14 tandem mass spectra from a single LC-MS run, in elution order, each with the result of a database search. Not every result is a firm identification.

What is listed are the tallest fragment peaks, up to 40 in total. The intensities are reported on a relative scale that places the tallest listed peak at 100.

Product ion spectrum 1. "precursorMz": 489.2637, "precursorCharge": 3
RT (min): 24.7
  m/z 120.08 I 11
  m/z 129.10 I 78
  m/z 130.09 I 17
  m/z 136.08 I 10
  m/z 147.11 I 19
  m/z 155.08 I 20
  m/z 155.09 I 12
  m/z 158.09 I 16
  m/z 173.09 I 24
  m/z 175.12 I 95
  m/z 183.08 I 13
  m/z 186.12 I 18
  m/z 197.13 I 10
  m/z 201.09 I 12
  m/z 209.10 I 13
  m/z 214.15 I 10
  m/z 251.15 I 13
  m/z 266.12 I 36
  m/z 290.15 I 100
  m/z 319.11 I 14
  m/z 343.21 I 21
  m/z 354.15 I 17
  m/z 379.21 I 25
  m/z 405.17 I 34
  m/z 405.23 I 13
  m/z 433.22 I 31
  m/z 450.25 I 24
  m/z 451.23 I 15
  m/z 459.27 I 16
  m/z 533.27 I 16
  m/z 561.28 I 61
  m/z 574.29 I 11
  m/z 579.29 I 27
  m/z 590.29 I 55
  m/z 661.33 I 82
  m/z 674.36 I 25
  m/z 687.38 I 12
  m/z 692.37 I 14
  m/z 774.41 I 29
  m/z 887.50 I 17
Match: EAIHQILAGKDDR 0.99
Cleavages seen: 10 of 12
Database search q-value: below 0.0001
Labelled peaks:
290.15  y2
175.12  y1
661.33  y6
561.28  b5-H2O
590.29  y5
266.12  int HQ
405.17  y3
433.22  b4-H2O
774.41  y7
579.29  b5
379.21  int IHQ
674.36  b6-H2O
173.09  a2
450.25  int AIHQ
186.12  int GK
887.50  y8
158.09  y1-NH3
533.27  y4
451.23  b4
692.37  b6
251.15  int IH
183.08  b2-H2O
201.09  b2

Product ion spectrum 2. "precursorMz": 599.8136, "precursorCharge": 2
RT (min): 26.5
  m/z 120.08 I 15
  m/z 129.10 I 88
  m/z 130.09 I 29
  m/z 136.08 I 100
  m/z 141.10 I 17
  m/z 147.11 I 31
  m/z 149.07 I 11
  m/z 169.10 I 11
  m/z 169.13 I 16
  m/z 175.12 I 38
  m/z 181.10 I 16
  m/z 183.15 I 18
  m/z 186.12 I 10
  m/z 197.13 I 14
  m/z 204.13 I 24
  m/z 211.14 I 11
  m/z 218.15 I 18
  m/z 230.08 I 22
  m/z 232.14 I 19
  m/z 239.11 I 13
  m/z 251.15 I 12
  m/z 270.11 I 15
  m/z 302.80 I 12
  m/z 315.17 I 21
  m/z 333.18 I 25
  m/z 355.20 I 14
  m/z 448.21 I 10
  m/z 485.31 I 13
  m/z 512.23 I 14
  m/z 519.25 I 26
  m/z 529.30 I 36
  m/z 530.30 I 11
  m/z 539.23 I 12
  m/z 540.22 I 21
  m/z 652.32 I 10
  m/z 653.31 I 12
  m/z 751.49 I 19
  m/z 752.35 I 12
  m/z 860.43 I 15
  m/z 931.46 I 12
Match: QQYHIPVEGK 0.90
Cleavages seen: 4 of 9
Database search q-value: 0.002
Labelled peaks:
136.08  imm Y
129.10  y1-H2O
529.30  y5
147.11  y1
130.09  y1-NH3
333.18  y3
204.13  y2
540.22  b4-NH3
315.17  y3-H2O
239.11  b2-H2O
539.23  b4-H2O
653.31  b5-NH3
186.12  y2-H2O
652.32  b5-H2O

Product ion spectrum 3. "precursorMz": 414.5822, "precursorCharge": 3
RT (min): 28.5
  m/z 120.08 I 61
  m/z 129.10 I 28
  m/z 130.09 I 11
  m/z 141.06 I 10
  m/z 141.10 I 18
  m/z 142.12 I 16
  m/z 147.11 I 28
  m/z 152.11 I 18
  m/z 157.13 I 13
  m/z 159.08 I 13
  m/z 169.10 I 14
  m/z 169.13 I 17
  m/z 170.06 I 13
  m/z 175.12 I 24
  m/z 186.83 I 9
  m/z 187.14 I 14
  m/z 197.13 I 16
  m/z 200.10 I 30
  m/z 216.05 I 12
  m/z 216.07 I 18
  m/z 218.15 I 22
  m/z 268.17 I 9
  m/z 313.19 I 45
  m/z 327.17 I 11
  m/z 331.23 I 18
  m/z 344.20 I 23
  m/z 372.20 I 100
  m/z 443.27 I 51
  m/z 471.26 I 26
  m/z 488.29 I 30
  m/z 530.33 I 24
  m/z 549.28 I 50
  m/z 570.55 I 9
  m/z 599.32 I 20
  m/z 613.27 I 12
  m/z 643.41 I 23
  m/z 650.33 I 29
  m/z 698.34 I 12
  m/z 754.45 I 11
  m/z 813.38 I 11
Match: RTNVQLAQLAK 0.99
Cleavages seen: 7 of 10
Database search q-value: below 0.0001
Labelled peaks:
372.20  b3
443.27  a4
313.19  int QLA
129.10  y1-H2O
147.11  y1
471.26  b4
530.33  y5
643.41  y6
344.20  a3
218.15  y2
599.32  b5
331.23  y3
130.09  y1-NH3
754.45  y7-NH3

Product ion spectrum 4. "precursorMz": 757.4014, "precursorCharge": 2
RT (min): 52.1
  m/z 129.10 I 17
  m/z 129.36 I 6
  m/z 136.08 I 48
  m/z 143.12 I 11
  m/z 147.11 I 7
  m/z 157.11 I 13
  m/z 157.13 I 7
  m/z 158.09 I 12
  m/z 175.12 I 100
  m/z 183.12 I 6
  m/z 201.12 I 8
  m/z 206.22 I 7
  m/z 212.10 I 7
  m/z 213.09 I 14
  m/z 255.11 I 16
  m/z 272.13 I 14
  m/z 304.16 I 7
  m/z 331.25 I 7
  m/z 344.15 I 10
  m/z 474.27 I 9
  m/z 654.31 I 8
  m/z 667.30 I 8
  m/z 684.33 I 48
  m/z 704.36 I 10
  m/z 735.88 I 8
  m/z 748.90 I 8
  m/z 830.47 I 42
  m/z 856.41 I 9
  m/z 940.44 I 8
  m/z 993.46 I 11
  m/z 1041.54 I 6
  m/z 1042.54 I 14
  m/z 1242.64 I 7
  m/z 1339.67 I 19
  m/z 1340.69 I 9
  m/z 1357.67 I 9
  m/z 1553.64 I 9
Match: RDVTPDATLAIADR 0.90
Cleavages seen: 6 of 13
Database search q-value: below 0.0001
Labelled peaks:
175.12  y1
684.33  b6
830.47  y8
1339.67  b13
255.11  b2-NH3
1042.54  y10
213.09  int PD
272.13  b2
157.11  y1-H2O
158.09  y1-NH3
344.15  y3-NH3
474.27  y4
856.41  b8
748.90  prec-NH3(2+)
667.30  b6-NH3
201.12  int VT

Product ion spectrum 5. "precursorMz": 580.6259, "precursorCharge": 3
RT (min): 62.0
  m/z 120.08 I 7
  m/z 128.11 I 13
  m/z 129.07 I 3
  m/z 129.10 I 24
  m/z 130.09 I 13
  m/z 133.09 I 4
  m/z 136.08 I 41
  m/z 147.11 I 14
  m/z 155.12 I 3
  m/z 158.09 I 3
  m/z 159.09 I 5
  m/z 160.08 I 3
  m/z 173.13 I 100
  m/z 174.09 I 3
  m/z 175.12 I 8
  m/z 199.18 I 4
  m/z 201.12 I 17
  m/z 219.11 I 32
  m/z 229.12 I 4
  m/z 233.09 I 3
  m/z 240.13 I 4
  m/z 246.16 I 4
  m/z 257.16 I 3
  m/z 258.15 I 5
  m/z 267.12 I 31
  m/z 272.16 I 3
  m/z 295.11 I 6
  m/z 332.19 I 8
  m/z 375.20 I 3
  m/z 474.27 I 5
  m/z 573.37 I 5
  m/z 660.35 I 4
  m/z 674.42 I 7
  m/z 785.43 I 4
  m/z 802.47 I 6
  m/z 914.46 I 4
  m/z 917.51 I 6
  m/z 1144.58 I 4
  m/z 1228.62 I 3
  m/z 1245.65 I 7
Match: TVYMTGLIRDEEGQK 0.90
Cleavages seen: 4 of 14
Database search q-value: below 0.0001
Labelled peaks:
173.13  a2
136.08  imm Y
267.12  int YM-CO
129.10  y1-H2O
201.12  b2
147.11  y1
130.09  y1-NH3
332.19  y3
1245.65  y11
295.11  int YM
258.15  y2-NH3
257.16  y2-H2O
272.16  int TGL
233.09  int MT
1228.62  y11-NH3

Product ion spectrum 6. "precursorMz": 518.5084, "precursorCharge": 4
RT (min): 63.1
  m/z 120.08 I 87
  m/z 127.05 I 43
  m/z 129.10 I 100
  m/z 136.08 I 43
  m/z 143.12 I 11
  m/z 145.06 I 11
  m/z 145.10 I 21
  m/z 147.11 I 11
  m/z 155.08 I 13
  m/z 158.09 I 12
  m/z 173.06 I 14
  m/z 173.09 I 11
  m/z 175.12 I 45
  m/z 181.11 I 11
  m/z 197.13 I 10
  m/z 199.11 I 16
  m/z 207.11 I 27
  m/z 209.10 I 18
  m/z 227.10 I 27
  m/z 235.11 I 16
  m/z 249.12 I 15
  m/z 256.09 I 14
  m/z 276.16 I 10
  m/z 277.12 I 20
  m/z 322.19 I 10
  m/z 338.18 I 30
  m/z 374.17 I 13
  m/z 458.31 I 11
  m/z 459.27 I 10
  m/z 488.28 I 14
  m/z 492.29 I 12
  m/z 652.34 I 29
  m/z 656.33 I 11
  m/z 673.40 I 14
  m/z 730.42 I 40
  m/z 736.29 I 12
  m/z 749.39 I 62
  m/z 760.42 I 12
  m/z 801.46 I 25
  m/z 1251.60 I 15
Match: GDTASFIKPEFEPGKEYR 0.90
Cleavages seen: 6 of 17
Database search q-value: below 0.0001
Labelled peaks:
120.08  imm F
749.39  y6
175.12  y1
136.08  imm Y
338.18  y2
652.34  y5
1251.60  y10
256.09  b3-H2O
173.06  b2
374.17  int PEF
158.09  y1-NH3
145.06  a2

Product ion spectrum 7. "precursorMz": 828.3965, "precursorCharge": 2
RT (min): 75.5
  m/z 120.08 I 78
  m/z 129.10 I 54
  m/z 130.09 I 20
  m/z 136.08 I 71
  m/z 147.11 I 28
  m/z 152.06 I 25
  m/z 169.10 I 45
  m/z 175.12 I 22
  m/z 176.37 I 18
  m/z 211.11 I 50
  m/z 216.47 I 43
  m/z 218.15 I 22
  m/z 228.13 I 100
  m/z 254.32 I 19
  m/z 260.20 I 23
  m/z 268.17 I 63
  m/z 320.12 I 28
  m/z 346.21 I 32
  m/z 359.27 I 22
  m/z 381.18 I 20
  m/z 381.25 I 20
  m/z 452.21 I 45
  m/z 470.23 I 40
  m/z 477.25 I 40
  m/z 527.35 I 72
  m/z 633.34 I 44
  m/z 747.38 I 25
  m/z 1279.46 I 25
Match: VQFGDYQANGVMGAAK 0.90
Cleavages seen: 7 of 15
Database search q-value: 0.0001
Labelled peaks:
228.13  b2
120.08  imm F
136.08  imm Y
129.10  y1-H2O
211.11  b2-NH3
633.34  y7
477.25  y5
346.21  y4
147.11  y1
320.12  int FGD
747.38  y8
218.15  y2
130.09  y1-NH3

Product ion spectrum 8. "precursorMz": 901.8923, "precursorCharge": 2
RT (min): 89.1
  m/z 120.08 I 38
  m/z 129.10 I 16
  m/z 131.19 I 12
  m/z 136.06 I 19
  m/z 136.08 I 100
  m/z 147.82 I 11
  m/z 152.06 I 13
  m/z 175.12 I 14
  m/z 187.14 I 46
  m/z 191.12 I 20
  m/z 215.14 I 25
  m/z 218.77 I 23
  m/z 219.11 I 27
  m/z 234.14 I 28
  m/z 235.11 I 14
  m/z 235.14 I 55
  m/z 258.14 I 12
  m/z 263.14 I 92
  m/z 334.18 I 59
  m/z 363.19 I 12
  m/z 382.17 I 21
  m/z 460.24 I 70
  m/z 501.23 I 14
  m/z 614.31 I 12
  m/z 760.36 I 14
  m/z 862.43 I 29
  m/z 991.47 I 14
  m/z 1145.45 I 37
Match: VYAFLGDGEM(+15.99)DEPESK 0.90
Cleavages seen: 5 of 15
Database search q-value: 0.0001
Labelled peaks:
136.08  imm Y
263.14  b2
460.24  y4
334.18  b3
235.14  a2
120.08  imm F
1145.45  y11-CH4SO
234.14  y2
219.11  int AF
382.17  int YAF
191.12  int AF-CO
129.10  y1-H2O
235.11  int YA
363.19  y3

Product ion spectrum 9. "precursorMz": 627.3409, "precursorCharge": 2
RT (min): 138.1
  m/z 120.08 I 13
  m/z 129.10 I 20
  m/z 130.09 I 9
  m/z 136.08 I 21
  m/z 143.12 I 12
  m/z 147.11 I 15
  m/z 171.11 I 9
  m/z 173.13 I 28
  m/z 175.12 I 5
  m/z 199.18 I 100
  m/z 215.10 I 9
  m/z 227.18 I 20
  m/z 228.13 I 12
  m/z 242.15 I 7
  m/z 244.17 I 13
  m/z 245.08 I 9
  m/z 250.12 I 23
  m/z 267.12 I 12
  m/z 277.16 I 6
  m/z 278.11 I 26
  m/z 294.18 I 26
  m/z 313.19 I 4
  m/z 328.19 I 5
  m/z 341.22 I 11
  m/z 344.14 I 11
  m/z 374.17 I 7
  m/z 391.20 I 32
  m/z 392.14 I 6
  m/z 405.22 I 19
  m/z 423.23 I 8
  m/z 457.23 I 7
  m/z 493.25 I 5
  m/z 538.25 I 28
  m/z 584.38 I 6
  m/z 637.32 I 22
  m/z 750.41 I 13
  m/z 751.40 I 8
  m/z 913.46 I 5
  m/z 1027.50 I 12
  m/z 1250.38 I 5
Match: LINYLVDEFK 0.99
Cleavages seen: 8 of 9
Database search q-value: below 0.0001
Labelled peaks:
199.18  a2
391.20  int INY
538.25  y4
294.18  y2
278.11  int NY
250.12  int NY-CO
637.32  y5
136.08  imm Y
129.10  y1-H2O
227.18  b2
405.22  y3-H2O
147.11  y1
750.41  y6
120.08  imm F
1027.50  y8
228.13  int IN
344.14  int VDE
341.22  b3
245.08  int DE
130.09  y1-NH3
215.10  int VD
423.23  y3
457.23  int LVDE
277.16  y2-NH3
392.14  int DEF
328.19  int LVD
913.46  y7

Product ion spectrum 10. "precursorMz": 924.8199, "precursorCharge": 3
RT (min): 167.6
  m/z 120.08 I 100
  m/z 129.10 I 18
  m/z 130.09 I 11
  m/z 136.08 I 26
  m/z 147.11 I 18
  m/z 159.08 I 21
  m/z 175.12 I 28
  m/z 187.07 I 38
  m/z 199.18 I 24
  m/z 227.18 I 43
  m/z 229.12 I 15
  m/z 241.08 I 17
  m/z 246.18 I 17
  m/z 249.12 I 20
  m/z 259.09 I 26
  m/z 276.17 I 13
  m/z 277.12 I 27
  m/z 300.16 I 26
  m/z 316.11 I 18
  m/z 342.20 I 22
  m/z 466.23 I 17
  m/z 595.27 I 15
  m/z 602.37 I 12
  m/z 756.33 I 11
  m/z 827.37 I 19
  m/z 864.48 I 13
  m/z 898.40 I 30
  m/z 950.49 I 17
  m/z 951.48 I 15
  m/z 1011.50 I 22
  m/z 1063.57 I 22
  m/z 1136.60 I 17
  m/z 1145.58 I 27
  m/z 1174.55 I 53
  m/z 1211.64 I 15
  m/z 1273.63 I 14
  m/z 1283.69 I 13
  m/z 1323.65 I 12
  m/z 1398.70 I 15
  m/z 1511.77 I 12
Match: GEEEFLLDLIVNRVPPGVDEAAYVK 0.90
Cleavages seen: 7 of 24
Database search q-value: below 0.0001
Labelled peaks:
120.08  imm F
187.07  b2
1145.58  y11
136.08  imm Y
342.20  int LLD
159.08  a2
147.11  y1
129.10  y1-H2O
316.11  b3
246.18  y2
466.23  int PPGVD
951.48  y9
595.27  int PPGVDE
276.17  y5(2+)
1511.77  b13-NH3
130.09  y1-NH3
Apparently also in the isolation window: FEANNVYLAAMYGETR (2+), giving y1 175.12, b2 277.12, y6 756.33, y7 827.37, y9 1011.50, y10 1174.55, y11 1273.63

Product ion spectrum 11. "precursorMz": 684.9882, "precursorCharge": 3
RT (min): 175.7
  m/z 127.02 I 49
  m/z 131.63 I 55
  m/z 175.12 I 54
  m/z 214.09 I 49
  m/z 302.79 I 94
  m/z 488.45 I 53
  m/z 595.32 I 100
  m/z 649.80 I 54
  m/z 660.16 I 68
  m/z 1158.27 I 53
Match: DDEWQDIIDTNLSSVFR 0.60 / anything else 0.40
Labelled peaks:
595.32  y5
175.12  y1

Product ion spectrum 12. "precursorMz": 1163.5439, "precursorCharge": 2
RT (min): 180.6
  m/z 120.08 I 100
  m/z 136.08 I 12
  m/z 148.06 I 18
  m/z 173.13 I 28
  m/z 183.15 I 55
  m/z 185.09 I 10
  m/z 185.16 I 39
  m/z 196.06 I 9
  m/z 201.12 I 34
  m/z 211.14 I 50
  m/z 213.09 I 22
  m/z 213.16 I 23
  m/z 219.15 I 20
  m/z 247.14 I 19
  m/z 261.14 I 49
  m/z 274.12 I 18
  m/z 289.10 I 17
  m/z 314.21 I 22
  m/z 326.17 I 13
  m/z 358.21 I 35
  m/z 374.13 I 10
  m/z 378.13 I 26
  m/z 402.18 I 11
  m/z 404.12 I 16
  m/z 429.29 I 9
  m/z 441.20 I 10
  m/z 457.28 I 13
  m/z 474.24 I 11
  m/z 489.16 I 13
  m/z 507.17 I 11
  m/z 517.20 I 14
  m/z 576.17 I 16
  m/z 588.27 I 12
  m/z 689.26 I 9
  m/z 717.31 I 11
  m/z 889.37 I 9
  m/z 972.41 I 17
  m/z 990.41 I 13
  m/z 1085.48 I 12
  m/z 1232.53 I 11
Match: SILC(+57.02)QDGDTIEFDDPLFVIE 0.90
Cleavages seen: 9 of 19
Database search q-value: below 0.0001
Labelled peaks:
120.08  imm F
261.14  y2
358.21  int PLF
201.12  b2
173.13  a2
378.13  int FDD
314.21  b3
148.06  y1
972.41  b9-H2O
404.12  int C(+57.02)QD
517.20  int LC(+57.02)QD
990.41  b9
326.17  int DPL
457.28  int PLFV
1085.48  b10-H2O
474.24  b4
402.18  int LC(+57.02)Q
717.31  b6
507.17  int EFDD
1232.53  b11
441.20  int DDPL
889.37  b8

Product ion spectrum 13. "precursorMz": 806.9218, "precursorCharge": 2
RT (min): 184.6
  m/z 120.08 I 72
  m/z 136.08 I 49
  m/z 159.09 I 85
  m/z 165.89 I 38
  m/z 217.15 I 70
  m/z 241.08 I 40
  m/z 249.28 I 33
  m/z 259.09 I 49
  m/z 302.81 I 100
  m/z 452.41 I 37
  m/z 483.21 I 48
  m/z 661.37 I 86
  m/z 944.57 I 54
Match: (-17.03)-QLEEWLAVPLFER 0.90
Cleavages seen: 3 of 12
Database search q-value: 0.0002
Labelled peaks:
661.37  y5
159.09  imm W
120.08  imm F
944.57  y8
259.09  int EE
483.21  b4
241.08  int EE-H2O

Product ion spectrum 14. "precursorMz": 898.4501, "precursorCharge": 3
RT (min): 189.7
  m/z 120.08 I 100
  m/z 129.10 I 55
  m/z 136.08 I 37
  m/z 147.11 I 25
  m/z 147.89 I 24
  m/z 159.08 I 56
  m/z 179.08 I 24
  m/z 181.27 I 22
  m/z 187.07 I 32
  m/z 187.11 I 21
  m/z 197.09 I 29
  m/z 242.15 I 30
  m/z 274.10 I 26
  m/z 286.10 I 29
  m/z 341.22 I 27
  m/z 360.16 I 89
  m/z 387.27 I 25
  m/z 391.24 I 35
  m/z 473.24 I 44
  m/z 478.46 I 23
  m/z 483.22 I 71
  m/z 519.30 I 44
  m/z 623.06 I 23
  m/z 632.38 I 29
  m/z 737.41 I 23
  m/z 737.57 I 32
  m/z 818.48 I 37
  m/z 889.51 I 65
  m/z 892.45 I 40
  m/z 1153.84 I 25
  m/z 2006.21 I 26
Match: DASTDEPGVNDLFSVGTVASVLQMLK 0.90
Cleavages seen: 8 of 25
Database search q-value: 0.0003
Labelled peaks:
120.08  imm F
483.22  int PGVND
889.51  y8
159.08  a2
129.10  y1-H2O
519.30  y4
892.45  prec-H2O(3+)
818.48  y7
391.24  y3
187.07  b2
242.15  int LQ
632.38  y5
341.22  int VLQ
274.10  b3
147.11  y1
187.11  int SV

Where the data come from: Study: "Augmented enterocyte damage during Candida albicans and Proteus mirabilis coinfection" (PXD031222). Organisms in this study: Candida albicans and Proteus mirabilis HI4320. Sample details: strain: HI4320; medium: KBM cell culture medium; treatment: none (unconditioned medium); time: 5 h. The protease used was trypsin. Spectra from Q Exactive HF.